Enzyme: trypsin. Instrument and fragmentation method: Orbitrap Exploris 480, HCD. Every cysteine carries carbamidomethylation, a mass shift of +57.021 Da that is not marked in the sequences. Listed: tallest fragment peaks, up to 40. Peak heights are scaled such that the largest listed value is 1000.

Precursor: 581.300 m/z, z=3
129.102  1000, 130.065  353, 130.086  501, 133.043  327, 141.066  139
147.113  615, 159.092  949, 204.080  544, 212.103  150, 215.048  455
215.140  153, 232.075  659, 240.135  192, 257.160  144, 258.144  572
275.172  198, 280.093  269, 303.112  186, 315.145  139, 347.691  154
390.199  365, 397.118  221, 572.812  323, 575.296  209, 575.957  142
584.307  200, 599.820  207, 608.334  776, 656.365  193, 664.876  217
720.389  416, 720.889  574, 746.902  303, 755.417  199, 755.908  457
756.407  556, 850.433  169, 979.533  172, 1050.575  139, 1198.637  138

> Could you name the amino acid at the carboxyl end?
The residue is lysine (K).

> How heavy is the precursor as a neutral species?
The neutral mass is 1740.878 Da, from (m/z − 1.00728) × 3.

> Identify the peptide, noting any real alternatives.
ACAE(-18.01)IAAQRTINWQK
Confidence: fairly high

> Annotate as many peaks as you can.
147.11: y1
275.17: y2
575.30: y4
572.81: y9(2+)
608.33: y10(2+)
664.88: y11(2+)
720.39: y12(2+)
755.91: y13(2+)
232.08: b2
303.11: b3
584.31: b11(2+)
129.10: y1-H2O
130.09: y1-NH3
257.16: y2-H2O
258.14: y2-NH3
1198.64: y10-NH3
599.82: y10-NH3(2+)
656.37: y11-NH3(2+)
746.90: y13-H2O(2+)
204.08: a2
215.14: internal TI
315.15: internal WQ
133.04: imm. C(cam)
159.09: imm. W
720.89: y12(2+)+i
756.41: y13(2+)+i